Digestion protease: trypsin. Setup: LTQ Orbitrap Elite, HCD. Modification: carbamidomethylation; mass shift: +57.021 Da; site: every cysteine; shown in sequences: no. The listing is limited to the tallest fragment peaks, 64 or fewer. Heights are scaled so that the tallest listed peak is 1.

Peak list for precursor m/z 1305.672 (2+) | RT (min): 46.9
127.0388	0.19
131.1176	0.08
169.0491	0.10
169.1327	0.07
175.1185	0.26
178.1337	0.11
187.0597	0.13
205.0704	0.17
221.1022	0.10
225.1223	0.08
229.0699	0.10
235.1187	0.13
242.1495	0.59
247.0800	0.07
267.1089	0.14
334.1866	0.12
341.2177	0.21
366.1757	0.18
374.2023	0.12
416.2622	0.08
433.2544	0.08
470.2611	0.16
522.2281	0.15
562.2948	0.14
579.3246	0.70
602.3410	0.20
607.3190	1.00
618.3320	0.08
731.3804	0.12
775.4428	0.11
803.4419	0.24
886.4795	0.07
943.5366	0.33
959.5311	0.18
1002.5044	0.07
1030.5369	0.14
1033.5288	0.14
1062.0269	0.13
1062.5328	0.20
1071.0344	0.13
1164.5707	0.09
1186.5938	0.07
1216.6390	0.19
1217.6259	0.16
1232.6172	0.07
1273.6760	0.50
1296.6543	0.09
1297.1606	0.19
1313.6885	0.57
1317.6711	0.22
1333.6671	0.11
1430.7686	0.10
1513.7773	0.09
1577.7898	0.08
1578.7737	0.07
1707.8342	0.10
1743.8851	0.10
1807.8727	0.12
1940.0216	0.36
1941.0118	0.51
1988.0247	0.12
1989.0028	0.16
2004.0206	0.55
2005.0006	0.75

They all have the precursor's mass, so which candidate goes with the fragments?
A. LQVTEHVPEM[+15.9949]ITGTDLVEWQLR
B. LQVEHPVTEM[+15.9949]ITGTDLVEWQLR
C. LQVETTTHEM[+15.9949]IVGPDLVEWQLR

LQVEHPVTEM[+15.9949]ITGTDLVEWQLR, candidate B. Matching the b and y ions to the spectrum gives 12 for A, 19 for B and 9 for C.

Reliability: 90%
Annotated peaks: 175.12 = y1; 225.12 = b2-NH3; 235.12 = int. HP; 242.15 = b2; 267.11 = int. EH; 334.19 = int. HPV; 341.22 = b3; 366.18 = int. VEH; 416.26 = y3; 470.26 = b4; 579.32 = a5; 602.34 = y4; 607.32 = b5; 731.38 = y5; 775.44 = a7; 803.44 = b7; 886.48 = b8-H2O; 943.54 = y7; 1002.50 = y17++; 1033.53 = b9; 1062.03 = y18-H2O++; 1062.53 = y18-NH3++; 1071.03 = y18++; 1216.64 = y10; 1296.65 = parent-H2O++; 1297.16 = parent-NH3++; 1317.67 = y11; 1430.77 = y12; 1577.79 = y13; 1743.89 = y15-CH4SO; 1807.87 = y15; 1940.02 = y17-CH4SO; 1941.01 = y17-CH4SO M+1; 2004.02 = y17